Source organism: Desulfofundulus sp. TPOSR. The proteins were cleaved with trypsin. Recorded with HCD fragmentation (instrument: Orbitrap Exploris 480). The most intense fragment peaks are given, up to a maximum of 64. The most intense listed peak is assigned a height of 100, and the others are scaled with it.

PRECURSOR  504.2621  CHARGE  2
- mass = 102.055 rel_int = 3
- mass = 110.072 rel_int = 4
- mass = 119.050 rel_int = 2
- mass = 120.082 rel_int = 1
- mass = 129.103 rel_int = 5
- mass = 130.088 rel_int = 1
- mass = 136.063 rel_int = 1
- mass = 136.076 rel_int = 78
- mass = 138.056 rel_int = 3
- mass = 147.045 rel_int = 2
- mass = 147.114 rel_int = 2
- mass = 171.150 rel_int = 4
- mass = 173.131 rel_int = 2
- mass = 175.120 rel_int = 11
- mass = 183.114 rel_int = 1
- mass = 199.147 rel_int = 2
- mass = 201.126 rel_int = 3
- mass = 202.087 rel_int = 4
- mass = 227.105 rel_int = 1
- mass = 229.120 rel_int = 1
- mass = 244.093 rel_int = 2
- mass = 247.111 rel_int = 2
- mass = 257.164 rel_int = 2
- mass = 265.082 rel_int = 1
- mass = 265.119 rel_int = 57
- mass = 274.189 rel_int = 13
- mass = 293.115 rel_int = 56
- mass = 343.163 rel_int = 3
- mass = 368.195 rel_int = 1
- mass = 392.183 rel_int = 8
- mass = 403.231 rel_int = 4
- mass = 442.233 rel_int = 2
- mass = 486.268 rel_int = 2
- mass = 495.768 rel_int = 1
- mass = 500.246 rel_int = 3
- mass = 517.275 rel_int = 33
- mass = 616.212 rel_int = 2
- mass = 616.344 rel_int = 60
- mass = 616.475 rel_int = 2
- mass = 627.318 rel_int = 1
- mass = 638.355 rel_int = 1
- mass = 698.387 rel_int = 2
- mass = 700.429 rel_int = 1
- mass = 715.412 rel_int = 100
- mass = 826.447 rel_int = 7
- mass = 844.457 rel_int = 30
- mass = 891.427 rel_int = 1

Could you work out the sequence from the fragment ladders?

The precursor ion (m/z 504.2621, charge 2+) has a neutral mass of 1006.510 Da.

y ions in order from the C-terminus, measured from water plus a proton (19.018):
y1 175.120: +156.102 = R
y2 274.189: +99.069 = V
y3 403.231: +129.042 = E
y4 517.275: +114.044 = N
y5 616.344: +99.069 = V
y6 715.412: +99.068 = V
y7 844.457: +129.045 = E
Delta mass, final y ion to intact peptide (MH+): 163.06 = Y

b series (read from the N-terminus; start 1.007, a proton):
b2 293.115: +292.108 = a gap consistent with E + Y
b3 392.183: +99.068 = V

The sequence assigned to this spectrum is YEVVNEVR, and its computed mass is 1006.508 Da.

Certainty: 99%
Peaks accounted for: Imm-E 102.055, Imm-Y 136.076, internal VV-CO 171.150, y_1 175.120, internal VV 199.147, internal EV-CO 201.126, internal EV 229.120, internal NE 244.093, y_2-NH3 257.164, a_2 265.119, y_2 274.189, b_2 293.115, internal VNE 343.163, b_3 392.183, y_3 403.231, internal EVVN 442.233, y_4-NH3 500.246, y_4 517.275, y_5 616.344, y_6-NH3 698.387, y_6 715.412, y_7-H2O 826.447, y_7 844.457